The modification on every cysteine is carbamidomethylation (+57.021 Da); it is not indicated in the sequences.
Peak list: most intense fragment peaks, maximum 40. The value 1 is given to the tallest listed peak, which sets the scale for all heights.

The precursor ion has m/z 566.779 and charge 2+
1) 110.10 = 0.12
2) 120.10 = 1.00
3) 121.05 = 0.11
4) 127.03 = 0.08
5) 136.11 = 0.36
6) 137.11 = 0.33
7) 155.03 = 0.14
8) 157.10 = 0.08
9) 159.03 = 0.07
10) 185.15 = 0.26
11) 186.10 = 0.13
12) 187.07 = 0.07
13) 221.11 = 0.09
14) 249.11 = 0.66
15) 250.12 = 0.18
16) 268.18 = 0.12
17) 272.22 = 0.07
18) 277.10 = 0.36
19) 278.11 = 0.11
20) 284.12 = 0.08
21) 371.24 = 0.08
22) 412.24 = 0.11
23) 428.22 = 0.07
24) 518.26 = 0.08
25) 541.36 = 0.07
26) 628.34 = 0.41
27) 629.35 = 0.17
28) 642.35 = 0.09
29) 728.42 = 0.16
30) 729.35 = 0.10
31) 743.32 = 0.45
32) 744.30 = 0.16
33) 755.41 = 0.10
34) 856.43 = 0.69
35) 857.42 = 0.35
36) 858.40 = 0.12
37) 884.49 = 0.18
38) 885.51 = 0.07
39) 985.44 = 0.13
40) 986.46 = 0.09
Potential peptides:
#1 FELDSEQVR[Label:13C(6)15N(4)], 99%
Modified residues: a heavy SILAC label on R9
Calculated monoisotopic mass: 1131.5436 Da
Bond coverage: 8 of 8
Protein match: N-alpha-acetyltransferase 35, NatC auxiliary subunit (NAA35, Q5VZE5)
Position in protein: 607-615
Precursor neutral mass: 1131.543 Da
Order not shown by the fragments: none
Interpreted peaks:
y1: 185.15
a2: 249.11
b2: 277.10
y2: 284.12
y3: 412.24
y4: 541.36
y5: 628.34
y5 isotope: 629.35
y6: 743.32
y6 isotope: 744.30
y7: 856.43
y7 isotope: 857.42
y8: 985.44
y8 isotope: 986.46

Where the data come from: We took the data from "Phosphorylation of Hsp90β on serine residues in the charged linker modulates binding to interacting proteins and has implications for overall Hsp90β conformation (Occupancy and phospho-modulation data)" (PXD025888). The sample is from Homo sapiens. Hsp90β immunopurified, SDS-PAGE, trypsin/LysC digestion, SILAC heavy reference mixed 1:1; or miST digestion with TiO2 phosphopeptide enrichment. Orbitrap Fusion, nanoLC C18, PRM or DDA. Acquisition instrument: Orbitrap Fusion. Low-resolution MS/MS; allow 0.5 m/z on fragment masses.